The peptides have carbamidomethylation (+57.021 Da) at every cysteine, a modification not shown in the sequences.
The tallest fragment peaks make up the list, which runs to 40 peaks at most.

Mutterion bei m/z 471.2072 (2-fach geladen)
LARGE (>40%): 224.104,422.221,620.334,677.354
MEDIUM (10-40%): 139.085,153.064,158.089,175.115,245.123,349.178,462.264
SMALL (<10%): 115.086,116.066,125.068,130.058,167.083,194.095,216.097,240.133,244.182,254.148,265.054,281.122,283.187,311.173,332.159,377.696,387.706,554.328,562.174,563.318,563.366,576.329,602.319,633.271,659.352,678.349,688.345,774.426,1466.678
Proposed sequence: S[Phospho]PGGTLSSR
Probability: 0.99
Modified residues: phosphorylation on S1
Chemical formula: C34H61N12O17P
Calculated monoisotopic mass: 940.4015 Da
Intensity explained: 77%
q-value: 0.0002
Measured neutral mass: 940.400 Da
Identified fragments: 158.089 [y1-NH3], 167.083 [b2-H3PO4], 175.115 [y1], 216.097 [int GGT], 224.104 [b3-H3PO4], 245.123 [y2-NH3], 265.054 [b2], 281.122 [b4-H3PO4], 332.159 [y3-NH3], 349.178 [y3], 387.706 [y8 2+], 422.221 [parent-H3PO4 2+], 462.264 [y4], 563.318 [y5], 602.319 [y6-H2O], 620.334 [y6], 659.352 [y7-H2O], 677.354 [y7]

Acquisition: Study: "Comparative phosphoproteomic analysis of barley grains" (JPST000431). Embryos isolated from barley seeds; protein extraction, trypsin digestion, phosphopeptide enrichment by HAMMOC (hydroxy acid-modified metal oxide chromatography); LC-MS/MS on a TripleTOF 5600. Experimental condition: organism: Hordeum vulgare; material: seed embryo; extract: phosphopeptide enrichment (HAMMOC). Cleavage enzyme: trypsin. Measurements were performed with TripleTOF 5600 as the instrument.